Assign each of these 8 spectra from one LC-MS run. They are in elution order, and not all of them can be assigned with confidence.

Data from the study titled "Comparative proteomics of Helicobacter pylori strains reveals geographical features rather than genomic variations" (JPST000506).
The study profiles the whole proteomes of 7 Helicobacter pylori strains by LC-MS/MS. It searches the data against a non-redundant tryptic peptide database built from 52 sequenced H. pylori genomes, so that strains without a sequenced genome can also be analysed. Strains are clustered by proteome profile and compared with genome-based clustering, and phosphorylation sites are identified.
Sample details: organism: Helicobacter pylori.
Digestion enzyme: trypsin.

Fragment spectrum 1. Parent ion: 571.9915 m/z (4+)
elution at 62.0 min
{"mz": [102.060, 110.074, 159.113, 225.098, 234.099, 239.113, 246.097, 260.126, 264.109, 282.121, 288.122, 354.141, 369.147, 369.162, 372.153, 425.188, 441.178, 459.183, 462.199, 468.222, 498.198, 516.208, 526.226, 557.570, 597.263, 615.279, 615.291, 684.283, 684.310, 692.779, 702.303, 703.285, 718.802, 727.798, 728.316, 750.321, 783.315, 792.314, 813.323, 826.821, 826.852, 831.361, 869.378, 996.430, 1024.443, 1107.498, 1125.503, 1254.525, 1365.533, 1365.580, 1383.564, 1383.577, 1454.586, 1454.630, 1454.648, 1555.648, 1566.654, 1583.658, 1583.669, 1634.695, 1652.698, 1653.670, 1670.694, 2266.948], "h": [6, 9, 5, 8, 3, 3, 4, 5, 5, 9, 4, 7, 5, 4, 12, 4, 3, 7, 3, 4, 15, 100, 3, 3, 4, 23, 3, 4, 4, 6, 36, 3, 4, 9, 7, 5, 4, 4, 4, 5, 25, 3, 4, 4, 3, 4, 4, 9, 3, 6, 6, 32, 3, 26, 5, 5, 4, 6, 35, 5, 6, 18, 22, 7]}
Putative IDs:
  (cam)-TEHTHSHHTEEAESVGSHSE	75%
Peak labels: 516.208 (y5); 702.303 (y7); 826.852 (b14-H2O²⁺); 615.279 (y6); 1670.694 (b14); 498.198 (y5-H2O); 372.153 (y3); 1254.525 (b10); 110.074 (immonium H); 727.798 (b12²⁺); 282.121 (internal GSH); 225.098 (internal HS); 459.183 (y4); 354.141 (y3-H2O); 1383.564 (b11); 1652.698 (b14-H2O); 1365.580 (b11-H2O); 1583.658 (b13); 260.126 (a2); 264.109 (internal GSH-H2O); 750.321 (b6); 718.802 (b12-H2O²⁺); 783.315 (b13-H2O²⁺); 288.122 (b2); 869.378 (b7-H2O); 684.283 (b18³⁺); 597.263 (y6-H2O); 813.323 (y8-H2O); 1125.503 (b9); 792.314 (b13²⁺); 1454.586 (b12); 239.113 (internal HT); 831.361 (y8); 1024.443 (b8); 557.570 (b14³⁺); 441.178 (y4-H2O); 526.226 (b4)

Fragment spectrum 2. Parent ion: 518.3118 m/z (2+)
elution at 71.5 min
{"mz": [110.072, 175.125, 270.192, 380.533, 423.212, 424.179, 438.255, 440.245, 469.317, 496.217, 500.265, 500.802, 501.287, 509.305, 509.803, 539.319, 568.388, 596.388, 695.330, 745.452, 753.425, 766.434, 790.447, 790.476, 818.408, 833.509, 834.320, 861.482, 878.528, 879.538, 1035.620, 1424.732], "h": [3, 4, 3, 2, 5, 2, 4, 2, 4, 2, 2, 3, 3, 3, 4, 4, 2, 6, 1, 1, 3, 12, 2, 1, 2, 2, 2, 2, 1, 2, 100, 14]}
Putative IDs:
  LRGGIVH(cam)AR	40%
Peak labels: 1035.620 (prec); 766.434 (y7); 596.388 (b6); 423.212 (y3-NH3); 509.803 (prec-NH3²⁺); 270.192 (b2); 110.072 (immonium H); 509.305 (prec-H2O²⁺); 440.245 (y3); 790.476 (b7)

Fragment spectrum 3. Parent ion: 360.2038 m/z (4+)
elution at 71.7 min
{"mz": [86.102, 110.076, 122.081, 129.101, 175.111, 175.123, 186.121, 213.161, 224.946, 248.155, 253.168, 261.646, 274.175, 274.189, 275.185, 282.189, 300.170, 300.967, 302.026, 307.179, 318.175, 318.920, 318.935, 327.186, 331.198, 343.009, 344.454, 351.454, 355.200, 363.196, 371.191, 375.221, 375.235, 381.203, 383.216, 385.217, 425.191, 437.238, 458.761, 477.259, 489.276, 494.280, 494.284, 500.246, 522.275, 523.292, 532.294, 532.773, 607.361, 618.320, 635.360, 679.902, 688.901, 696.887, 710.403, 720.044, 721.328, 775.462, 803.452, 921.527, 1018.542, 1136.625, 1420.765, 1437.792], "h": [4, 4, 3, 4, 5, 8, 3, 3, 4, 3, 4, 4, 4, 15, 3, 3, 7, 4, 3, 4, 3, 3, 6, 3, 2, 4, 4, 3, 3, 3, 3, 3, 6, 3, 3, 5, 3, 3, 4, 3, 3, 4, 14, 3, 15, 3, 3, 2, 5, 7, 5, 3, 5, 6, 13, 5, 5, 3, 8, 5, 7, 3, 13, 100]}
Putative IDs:
  LRDHLK(cam)ENTVR	75%
Peak labels: 1437.792 (prec); 274.189 (y2); 522.275 (b4); 494.284 (a4); 803.452 (y6); 618.320 (y5); 375.235 (y3); 635.360 (b5); 385.217 (b3); 458.761 (y7²⁺); 261.646 (b4²⁺); 253.168 (b2-NH3); 532.294 (b8²⁺); 489.276 (y4)

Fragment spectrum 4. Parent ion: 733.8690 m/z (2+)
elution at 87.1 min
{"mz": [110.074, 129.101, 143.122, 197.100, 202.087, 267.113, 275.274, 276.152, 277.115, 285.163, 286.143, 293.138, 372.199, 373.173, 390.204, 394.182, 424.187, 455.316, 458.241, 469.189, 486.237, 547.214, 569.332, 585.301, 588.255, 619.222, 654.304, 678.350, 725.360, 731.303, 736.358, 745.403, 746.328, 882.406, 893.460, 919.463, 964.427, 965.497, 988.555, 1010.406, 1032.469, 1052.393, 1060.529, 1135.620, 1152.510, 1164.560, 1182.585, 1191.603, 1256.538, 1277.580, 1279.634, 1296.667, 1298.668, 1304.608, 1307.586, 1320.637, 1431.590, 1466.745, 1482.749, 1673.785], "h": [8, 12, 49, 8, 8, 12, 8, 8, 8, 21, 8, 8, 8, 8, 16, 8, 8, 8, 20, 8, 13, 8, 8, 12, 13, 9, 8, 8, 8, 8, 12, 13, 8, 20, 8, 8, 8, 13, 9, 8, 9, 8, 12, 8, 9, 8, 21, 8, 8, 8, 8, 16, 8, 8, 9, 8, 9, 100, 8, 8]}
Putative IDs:
  (cam)-INSNVHNGAINEK	70%
Peak labels: 1466.745 (prec); 285.163 (b2); 1182.585 (y11); 458.241 (a4); 390.204 (y3); 486.237 (b4); 745.403 (y7); 585.301 (b5); 129.101 (y1-H2O); 1060.529 (b10-NH3); 725.360 (prec-NH3²⁺); 1191.603 (b11); 110.074 (immonium H); 276.152 (y2); 373.173 (y3-NH3); 1164.560 (y11-H2O); 1279.634 (y12-NH3); 1320.637 (b12)

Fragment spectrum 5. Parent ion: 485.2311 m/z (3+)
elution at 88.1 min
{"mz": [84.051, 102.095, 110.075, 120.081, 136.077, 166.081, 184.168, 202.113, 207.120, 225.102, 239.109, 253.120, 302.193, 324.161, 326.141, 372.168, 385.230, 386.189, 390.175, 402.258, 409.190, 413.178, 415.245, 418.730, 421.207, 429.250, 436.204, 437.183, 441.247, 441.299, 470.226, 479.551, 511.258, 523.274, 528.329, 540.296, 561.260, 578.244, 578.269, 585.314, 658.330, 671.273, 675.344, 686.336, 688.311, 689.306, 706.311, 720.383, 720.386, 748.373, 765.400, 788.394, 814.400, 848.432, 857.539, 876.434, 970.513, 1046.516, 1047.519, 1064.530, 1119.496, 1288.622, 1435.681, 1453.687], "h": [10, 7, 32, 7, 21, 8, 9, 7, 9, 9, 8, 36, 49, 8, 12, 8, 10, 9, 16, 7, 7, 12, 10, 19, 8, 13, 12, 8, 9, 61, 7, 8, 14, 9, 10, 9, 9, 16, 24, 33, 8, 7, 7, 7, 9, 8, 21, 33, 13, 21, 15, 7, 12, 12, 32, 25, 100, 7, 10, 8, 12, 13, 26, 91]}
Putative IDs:
  K(cam)RENYQSTHSF	30%
  (cam)-KRENYQSTHSF	30%
  KRE(cam)NYQSTHSF	10%
Peak labels for the leading candidate: 1453.687 (prec); 253.120 (y2); 585.314 (b4); 720.383 (a5); 876.434 (b6); 136.077 (immonium Y); 706.311 (y6); 748.373 (b5); 390.175 (y3); 1288.622 (b10); 413.178 (internal STHS); 688.311 (y6-H2O); 372.168 (y3-H2O); 479.551 (prec-NH3³⁺); 1064.530 (b8); 120.081 (immonium F); 1046.516 (b8-H2O)

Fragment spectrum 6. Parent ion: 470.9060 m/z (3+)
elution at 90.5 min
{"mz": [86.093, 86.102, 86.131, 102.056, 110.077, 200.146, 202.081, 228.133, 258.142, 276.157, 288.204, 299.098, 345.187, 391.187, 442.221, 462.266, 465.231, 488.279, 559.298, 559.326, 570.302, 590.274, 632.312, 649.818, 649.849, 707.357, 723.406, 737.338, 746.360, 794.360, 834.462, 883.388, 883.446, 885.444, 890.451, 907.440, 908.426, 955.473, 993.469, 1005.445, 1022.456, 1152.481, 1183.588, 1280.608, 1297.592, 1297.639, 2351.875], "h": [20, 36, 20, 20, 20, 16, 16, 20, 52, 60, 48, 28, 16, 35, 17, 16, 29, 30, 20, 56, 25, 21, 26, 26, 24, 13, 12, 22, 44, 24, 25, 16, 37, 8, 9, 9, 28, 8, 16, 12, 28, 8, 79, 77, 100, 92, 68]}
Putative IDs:
  INSNVHNGAIN(deam)EK	80%
  INSNVHN(deam)GAINEK	5%
Organism: Helicobacter pylori
Peak labels for the leading candidate: 1297.592 (y12); 1183.588 (y11); 1280.608 (y12-NH3); 276.157 (y2); 258.142 (y2-H2O); 746.360 (y7); 391.187 (y3); 465.231 (prec-NH3³⁺); 102.056 (immonium E); 228.133 (b2); 442.221 (y8²⁺); 907.440 (b9)

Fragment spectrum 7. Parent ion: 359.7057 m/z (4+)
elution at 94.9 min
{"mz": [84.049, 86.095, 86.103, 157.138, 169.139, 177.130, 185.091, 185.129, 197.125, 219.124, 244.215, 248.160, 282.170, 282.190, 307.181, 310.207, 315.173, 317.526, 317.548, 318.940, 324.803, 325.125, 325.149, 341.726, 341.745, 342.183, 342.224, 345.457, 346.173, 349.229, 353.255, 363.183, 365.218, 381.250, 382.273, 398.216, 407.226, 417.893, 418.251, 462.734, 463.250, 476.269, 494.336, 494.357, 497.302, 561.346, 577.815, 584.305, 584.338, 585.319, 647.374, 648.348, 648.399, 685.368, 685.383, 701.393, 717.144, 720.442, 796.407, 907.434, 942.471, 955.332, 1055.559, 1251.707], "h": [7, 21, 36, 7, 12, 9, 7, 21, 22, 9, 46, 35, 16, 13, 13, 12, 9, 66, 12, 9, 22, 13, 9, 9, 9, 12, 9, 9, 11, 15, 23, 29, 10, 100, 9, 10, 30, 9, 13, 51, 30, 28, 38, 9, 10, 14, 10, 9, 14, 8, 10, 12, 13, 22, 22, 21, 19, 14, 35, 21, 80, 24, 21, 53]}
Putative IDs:
  IAPVIEQTSH(cam)KR	40%
  IAPVIEQTSHK(cam)R	35%
Peak labels for the leading candidate: 381.250 (b4); 942.471 (y7); 462.734 (y7-H2O²⁺); 494.336 (b5); 796.407 (y6-NH3); 407.226 (y6²⁺); 353.255 (a4); 685.368 (y5); 185.129 (b2); 86.095 (immonium L/I); 1055.559 (y8); 398.216 (y6-H2O²⁺); 577.815 (y9²⁺); 497.302 (y3); 417.893 (y10³⁺)

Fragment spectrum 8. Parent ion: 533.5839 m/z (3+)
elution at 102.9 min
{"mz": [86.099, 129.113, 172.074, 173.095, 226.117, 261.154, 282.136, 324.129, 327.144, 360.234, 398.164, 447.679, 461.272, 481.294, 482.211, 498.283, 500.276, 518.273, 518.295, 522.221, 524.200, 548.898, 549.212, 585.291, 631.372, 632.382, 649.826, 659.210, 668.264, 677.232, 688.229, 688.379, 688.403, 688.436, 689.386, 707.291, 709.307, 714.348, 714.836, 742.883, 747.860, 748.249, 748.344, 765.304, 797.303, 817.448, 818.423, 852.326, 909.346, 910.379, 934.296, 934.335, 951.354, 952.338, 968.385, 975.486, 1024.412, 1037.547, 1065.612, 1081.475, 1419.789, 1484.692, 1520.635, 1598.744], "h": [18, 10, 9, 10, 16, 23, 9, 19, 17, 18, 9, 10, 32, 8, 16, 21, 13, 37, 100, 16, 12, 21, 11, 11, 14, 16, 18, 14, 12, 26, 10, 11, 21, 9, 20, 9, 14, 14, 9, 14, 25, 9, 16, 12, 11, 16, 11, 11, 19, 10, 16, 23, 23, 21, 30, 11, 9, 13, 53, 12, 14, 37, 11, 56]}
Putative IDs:
  NGEEH(cam)SAEGLGTVNK	40%
  NGEE(cam)HSAEGLGTVNK	15%
  (cam)-NGEEHSAEGLGTVNK	10%
Peak labels for the leading candidate: 518.295 (y5); 1598.744 (prec); 1484.692 (y14); 461.272 (y4); 968.385 (b9); 951.354 (b9-NH3); 261.154 (y2); 688.403 (y7); 86.099 (immonium L/I); 360.234 (y3); 649.826 (y12²⁺); 817.448 (y8); 714.348 (y13²⁺); 631.372 (y6); 500.276 (y5-H2O); 1081.475 (b10); 585.291 (y11²⁺); 172.074 (b2)